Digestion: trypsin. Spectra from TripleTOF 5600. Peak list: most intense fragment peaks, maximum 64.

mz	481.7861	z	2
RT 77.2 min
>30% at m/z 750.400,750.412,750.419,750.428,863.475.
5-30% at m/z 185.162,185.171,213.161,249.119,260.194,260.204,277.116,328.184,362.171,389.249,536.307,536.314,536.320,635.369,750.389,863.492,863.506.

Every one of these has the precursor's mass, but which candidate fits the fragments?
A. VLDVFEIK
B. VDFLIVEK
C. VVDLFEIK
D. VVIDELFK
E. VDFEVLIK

A
In terms of matched b and y ions, the counts are 7 for A, 2 for B, 3 for C, 2 for D and 3 for E.

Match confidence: almost certain, 99%
Identified fragments: 185.162 a2, 213.161 b2, 260.194 y2, 328.184 b3, 362.171 internal-DVF, 536.307 y4, 635.369 y5, 750.400 y6, 863.492 y7